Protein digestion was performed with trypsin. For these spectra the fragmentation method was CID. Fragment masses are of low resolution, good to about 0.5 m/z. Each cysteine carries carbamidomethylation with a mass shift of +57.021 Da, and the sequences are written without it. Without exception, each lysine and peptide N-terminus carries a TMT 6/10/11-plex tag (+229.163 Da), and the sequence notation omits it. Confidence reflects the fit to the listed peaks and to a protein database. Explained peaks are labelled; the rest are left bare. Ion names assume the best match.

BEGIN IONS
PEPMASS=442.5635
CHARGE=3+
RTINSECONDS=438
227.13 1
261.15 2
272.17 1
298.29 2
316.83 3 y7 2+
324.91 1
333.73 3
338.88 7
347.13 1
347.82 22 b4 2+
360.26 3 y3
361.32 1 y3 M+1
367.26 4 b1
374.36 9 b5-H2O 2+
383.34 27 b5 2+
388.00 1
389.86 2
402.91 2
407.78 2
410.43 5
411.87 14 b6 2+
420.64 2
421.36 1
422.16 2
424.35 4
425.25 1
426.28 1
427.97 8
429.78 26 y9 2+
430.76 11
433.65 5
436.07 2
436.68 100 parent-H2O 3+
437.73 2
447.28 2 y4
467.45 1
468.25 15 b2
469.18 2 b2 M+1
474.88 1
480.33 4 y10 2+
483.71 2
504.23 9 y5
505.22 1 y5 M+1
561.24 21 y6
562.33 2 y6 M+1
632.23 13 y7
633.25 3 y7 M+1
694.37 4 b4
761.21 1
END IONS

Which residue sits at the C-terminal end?
Arginine, written R.

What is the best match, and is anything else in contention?
HTPEAGGSGQR
Estimated probability: 99%

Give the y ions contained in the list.
y3, y4, y5, y6, y7, y9 and y10.

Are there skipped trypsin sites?
No missed cleavages.

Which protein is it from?
A-kinase anchor protein 5 (Akap5, D3YVF0), residues 61 to 71.